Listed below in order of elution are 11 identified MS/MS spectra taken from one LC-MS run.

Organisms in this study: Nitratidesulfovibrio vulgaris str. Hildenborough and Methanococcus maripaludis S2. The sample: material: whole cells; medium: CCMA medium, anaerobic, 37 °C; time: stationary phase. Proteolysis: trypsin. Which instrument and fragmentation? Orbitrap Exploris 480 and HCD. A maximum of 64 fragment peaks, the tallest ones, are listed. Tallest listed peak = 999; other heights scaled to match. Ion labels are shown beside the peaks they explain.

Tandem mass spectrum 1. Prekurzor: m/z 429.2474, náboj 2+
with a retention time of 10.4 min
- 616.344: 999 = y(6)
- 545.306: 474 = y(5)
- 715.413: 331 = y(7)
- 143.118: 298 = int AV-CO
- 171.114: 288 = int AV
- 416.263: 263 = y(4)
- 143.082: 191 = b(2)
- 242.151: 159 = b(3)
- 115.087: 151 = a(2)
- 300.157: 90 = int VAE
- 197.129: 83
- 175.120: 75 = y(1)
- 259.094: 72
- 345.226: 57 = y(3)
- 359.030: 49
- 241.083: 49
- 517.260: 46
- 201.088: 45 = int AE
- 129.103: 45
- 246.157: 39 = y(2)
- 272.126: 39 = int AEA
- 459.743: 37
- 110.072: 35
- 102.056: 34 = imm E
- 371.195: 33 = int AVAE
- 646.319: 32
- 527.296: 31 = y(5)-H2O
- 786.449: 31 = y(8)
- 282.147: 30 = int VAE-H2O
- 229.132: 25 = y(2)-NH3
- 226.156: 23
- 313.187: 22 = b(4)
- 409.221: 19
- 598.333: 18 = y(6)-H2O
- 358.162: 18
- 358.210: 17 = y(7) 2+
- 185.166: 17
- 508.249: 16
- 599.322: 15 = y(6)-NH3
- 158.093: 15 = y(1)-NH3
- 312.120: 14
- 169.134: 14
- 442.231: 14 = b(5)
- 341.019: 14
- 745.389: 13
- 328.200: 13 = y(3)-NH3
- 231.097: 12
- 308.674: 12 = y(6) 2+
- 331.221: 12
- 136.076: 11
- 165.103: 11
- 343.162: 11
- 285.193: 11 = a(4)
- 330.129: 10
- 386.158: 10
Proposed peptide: AAVAEAVAR
Confidence: secure
Error: +4.2 ppm
Bond coverage: 8 of 8
Observed mass: 856.480 Da

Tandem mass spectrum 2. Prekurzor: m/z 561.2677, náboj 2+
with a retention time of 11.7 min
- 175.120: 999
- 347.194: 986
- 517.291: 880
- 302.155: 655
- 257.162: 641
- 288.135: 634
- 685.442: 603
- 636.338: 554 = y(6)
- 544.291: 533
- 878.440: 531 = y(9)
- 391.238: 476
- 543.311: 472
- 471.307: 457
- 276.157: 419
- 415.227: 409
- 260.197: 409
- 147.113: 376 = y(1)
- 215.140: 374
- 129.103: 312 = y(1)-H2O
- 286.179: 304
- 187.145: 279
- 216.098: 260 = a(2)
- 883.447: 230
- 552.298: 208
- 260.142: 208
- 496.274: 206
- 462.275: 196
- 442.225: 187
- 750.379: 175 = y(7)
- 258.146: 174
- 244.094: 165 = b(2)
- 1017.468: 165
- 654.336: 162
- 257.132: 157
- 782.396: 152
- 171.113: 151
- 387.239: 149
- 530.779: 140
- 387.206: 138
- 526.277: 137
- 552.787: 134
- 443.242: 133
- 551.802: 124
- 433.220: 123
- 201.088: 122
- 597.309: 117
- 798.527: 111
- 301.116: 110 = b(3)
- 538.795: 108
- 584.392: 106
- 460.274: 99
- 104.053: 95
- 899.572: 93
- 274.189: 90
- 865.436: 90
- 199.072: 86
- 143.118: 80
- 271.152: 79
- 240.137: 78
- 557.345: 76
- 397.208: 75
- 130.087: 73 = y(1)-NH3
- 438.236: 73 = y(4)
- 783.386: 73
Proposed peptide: NEGANPTGSFK
Confidence: probable
Error: +5.3 ppm
Bond coverage: 6 of 10
Observed mass: 1120.521 Da

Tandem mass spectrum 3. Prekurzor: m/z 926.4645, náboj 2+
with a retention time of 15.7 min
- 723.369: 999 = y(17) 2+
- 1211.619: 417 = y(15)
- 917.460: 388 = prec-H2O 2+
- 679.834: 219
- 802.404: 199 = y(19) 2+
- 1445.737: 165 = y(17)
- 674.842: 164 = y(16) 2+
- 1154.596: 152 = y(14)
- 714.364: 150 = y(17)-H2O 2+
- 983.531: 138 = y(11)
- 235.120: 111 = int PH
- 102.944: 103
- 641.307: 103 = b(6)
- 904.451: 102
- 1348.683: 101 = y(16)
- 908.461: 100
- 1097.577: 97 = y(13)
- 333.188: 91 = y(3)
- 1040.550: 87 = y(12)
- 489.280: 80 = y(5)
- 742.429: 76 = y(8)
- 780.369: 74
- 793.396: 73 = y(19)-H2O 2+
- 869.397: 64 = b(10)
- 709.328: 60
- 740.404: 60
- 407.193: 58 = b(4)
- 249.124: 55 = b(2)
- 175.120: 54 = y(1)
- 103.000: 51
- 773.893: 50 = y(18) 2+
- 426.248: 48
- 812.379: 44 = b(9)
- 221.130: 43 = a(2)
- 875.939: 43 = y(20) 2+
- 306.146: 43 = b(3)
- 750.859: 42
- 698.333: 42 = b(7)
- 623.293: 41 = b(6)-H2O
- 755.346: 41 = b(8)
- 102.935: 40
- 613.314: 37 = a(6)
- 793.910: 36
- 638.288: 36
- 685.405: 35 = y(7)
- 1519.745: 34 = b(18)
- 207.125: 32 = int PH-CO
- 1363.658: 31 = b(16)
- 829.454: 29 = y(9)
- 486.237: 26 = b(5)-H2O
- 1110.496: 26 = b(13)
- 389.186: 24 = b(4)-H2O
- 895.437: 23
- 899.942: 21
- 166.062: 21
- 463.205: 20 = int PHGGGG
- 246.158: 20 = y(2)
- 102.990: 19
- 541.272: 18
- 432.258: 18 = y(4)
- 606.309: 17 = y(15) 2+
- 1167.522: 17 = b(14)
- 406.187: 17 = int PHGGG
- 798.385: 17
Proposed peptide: TFGTPHGGGGPGSGPVGVSAR
Confidence: secure
Error: +6.5 ppm
Bond coverage: 18 of 20
Observed mass: 1850.914 Da

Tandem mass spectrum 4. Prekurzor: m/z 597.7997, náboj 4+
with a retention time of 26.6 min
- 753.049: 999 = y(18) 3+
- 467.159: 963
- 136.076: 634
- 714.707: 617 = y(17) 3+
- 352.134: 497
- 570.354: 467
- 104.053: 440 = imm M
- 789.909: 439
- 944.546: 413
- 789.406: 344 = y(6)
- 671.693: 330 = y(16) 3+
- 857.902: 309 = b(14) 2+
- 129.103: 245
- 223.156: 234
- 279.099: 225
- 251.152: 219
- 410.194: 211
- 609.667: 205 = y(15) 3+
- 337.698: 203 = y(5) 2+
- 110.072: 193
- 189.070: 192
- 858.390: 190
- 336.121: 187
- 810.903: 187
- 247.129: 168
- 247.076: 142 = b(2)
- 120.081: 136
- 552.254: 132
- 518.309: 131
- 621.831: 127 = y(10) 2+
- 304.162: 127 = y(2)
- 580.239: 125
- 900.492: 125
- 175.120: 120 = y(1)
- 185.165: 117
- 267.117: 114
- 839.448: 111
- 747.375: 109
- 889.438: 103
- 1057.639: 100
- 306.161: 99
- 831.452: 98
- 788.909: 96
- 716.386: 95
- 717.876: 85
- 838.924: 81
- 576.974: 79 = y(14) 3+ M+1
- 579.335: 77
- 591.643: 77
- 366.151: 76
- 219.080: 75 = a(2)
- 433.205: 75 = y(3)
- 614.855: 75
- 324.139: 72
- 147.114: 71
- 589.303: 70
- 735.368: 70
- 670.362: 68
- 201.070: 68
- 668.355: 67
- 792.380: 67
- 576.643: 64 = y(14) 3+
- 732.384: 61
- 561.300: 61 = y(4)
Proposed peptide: MDEWVSRIEERAPDIKEER
Confidence: secure
Error: +6.6 ppm
Bond coverage: 12 of 18
Observed mass: 2387.170 Da

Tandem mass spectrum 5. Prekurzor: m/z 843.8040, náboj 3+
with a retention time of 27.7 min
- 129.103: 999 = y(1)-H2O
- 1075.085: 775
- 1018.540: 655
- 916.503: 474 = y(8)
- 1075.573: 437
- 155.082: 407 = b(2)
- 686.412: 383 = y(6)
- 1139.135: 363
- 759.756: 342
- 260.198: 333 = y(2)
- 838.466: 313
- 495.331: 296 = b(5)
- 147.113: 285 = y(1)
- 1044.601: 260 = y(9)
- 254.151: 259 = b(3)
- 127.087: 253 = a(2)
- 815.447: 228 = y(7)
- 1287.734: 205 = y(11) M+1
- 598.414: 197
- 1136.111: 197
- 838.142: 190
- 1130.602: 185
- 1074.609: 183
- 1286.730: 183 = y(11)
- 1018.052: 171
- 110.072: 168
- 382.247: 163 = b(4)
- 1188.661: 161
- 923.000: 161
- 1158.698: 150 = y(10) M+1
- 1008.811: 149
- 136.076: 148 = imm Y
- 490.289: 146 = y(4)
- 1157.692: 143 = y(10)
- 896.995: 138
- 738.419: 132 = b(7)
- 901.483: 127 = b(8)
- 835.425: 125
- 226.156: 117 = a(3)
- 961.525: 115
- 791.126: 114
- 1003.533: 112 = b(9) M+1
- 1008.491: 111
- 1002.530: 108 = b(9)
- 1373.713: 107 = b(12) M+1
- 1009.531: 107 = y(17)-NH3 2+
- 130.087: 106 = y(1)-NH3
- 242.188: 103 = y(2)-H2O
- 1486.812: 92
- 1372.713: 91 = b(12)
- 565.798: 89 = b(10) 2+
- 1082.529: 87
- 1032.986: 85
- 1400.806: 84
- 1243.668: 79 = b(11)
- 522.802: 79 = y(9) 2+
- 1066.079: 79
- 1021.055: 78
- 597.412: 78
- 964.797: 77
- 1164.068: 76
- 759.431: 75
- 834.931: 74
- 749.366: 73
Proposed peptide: GPVKINEYTQIELKTEPVTELK
Confidence: secure
Error: +6.5 ppm
Bond coverage: 17 of 21
Observed mass: 2528.390 Da

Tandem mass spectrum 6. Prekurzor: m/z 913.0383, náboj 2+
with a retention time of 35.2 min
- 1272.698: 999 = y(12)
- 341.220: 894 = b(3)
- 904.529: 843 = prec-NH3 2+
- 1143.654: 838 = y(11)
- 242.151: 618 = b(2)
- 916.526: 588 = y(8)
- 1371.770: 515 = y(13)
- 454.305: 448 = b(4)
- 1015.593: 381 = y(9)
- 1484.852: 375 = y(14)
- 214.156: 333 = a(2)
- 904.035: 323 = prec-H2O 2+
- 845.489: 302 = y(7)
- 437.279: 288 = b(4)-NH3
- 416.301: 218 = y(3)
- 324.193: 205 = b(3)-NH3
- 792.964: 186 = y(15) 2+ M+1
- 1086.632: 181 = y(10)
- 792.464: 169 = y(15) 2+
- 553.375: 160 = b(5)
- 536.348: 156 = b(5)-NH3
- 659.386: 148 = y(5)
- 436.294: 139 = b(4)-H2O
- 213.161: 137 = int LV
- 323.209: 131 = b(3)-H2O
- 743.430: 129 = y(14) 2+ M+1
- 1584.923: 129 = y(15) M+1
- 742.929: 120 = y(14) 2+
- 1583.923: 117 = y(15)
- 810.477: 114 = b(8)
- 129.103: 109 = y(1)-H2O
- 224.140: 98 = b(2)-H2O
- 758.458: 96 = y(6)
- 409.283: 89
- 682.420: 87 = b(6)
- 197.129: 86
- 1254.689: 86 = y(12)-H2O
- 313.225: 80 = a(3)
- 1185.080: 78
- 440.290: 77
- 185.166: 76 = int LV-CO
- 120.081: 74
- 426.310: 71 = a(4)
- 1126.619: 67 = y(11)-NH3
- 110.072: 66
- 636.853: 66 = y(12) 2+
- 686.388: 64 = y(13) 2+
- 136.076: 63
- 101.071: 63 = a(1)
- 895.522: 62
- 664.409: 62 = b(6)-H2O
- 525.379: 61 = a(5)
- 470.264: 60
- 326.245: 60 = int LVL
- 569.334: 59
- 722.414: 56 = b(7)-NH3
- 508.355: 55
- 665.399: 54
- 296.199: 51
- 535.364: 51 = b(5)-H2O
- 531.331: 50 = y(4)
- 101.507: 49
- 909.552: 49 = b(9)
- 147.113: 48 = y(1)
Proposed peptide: QLVLVEGAVASVQDRLK
Confidence: secure
Error: +8.3 ppm
Bond coverage: 14 of 16
Observed mass: 1824.062 Da

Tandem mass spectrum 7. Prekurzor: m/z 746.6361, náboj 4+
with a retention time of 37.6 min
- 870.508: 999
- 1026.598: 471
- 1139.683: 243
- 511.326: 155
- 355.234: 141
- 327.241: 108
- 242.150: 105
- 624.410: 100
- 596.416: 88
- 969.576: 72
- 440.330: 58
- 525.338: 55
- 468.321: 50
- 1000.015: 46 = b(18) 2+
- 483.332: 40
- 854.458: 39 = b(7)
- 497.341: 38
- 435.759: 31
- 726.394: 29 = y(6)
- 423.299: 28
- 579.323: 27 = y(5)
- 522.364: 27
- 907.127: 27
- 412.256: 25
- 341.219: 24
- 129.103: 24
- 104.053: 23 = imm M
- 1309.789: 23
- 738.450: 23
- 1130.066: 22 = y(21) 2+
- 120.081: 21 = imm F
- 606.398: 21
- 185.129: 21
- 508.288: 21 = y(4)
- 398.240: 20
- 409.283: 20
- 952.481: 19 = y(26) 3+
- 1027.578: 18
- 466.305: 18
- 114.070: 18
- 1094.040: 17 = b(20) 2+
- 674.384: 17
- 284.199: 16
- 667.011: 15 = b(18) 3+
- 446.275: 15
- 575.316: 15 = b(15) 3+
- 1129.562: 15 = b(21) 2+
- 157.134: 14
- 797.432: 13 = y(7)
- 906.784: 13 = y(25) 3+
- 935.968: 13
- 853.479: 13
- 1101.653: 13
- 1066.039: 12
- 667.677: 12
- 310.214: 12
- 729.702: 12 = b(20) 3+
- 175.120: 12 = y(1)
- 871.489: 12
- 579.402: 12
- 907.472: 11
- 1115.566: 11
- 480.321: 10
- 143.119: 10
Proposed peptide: KHGFRVEVLGRDELSSMGMGAFASVFR
Confidence: probable
Error: +6.6 ppm
Bond coverage: 11 of 26
Observed mass: 2982.515 Da
Looks chimeric with: LAGLLGVPVVETVAR, 2+, precursor 747.46. Ions: 185.129 is b(2) | 242.150 is b(3) | 355.234 is b(4) | 446.275 is y(4) | 468.321 is b(5) | 525.338 is b(6) | 624.410 is b(7) | 674.384 is y(6) | 870.508 is y(8) | 969.576 is y(9) | 1026.598 is y(10) | 1139.683 is y(11) | 1309.789 is y(13)

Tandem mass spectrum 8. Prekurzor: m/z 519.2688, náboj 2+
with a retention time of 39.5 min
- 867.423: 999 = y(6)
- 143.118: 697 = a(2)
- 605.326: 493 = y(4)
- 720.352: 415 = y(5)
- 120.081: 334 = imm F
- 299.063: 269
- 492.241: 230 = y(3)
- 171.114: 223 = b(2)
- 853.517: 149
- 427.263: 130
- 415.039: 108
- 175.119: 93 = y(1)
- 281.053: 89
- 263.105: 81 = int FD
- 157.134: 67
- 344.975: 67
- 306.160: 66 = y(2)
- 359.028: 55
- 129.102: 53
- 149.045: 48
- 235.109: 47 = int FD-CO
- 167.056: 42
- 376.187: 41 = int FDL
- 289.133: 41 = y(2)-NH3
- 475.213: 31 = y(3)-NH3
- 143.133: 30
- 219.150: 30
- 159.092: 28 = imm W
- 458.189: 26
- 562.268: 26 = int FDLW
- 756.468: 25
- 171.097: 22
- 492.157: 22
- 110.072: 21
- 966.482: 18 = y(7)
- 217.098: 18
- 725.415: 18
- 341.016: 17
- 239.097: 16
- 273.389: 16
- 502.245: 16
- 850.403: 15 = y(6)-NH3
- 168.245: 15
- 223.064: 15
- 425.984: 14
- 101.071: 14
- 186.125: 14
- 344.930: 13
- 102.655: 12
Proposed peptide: AVFDLWMR
Confidence: secure
Error: +6.4 ppm
Bond coverage: 7 of 7
Observed mass: 1036.523 Da

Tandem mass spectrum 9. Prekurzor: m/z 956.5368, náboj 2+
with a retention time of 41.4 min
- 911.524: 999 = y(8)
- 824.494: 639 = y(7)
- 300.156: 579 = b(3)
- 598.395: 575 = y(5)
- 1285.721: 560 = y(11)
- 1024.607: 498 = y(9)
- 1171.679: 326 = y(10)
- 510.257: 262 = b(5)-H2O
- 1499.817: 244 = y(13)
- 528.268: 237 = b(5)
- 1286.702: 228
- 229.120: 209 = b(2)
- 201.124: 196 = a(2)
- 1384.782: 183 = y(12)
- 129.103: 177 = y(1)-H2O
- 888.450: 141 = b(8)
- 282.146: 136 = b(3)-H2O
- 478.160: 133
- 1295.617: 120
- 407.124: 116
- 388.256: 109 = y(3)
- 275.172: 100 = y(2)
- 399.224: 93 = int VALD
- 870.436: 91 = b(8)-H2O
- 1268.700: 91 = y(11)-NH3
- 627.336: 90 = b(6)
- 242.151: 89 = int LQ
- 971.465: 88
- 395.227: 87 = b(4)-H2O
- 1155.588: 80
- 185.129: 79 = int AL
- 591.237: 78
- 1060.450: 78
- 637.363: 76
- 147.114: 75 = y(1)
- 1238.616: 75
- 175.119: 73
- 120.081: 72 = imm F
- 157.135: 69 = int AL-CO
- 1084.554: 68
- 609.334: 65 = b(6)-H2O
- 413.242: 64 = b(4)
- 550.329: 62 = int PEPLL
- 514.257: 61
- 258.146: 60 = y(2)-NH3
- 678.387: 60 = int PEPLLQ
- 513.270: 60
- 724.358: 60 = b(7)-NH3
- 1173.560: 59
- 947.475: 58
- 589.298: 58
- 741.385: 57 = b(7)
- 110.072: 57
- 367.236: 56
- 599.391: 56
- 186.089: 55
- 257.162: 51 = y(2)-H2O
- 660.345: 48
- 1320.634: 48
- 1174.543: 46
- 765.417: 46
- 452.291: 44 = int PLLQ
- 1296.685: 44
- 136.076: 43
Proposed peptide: EVALDVNFISPEPLLQK
Confidence: secure
Error: +12.4 ppm
Bond coverage: 13 of 16
Observed mass: 1911.059 Da

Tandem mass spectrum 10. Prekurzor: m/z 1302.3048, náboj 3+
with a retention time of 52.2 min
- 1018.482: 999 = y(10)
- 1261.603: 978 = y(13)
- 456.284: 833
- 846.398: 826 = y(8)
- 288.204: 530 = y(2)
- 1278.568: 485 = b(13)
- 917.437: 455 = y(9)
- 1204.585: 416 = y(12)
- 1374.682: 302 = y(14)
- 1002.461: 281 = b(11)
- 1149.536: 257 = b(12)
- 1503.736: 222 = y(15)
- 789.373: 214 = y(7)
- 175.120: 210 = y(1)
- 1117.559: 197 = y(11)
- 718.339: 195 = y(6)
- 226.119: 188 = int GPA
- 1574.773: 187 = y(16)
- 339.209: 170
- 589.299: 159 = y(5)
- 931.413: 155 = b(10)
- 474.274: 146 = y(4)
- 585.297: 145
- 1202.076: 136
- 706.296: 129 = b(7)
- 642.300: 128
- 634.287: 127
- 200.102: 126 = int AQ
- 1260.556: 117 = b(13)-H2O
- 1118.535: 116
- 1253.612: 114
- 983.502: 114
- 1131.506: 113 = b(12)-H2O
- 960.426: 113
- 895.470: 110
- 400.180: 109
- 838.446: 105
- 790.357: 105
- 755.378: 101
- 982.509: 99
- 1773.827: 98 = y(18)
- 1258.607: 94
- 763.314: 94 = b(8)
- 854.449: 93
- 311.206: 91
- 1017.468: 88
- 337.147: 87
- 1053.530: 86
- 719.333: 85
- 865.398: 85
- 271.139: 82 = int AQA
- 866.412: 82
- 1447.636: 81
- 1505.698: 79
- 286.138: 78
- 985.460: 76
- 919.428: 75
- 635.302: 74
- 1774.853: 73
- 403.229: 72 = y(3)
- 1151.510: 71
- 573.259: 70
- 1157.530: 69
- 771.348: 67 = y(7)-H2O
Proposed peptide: AGVDFSEGPAAFEPASTLDGLVAQAEIGSVTAGAEDADIR
Confidence: secure
Error: +7.0 ppm
Bond coverage: 23 of 39
Observed mass: 3903.893 Da

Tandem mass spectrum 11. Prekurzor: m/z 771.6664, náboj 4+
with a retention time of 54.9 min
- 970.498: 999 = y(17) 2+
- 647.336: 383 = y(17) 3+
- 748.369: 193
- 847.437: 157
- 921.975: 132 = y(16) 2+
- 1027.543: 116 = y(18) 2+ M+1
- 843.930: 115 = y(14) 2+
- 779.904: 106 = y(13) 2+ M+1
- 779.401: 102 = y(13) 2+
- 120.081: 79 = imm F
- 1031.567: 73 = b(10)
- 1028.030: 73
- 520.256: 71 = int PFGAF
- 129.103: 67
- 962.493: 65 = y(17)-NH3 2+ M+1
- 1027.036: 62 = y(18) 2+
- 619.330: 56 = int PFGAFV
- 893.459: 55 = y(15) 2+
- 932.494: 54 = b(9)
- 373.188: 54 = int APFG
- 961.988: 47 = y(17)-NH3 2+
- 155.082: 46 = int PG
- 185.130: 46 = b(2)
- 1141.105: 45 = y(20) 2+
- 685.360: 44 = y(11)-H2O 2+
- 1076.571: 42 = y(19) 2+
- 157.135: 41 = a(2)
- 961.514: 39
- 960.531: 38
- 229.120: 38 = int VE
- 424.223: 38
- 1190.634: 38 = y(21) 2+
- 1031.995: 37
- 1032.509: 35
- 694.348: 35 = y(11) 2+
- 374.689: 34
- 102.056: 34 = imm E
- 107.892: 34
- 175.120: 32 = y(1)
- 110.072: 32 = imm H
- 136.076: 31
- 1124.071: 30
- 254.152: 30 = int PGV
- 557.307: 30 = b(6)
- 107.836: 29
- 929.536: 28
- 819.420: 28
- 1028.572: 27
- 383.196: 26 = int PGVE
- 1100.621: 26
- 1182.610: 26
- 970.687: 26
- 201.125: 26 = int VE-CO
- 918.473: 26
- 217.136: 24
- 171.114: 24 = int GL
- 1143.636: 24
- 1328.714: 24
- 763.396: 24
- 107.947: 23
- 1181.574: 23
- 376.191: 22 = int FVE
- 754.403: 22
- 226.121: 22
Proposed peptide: LAPFGAFVEVLPGVEGLVHVSEMSWTRR
Confidence: probable
Error: +9.8 ppm
Bond coverage: 13 of 27
Observed mass: 3082.636 Da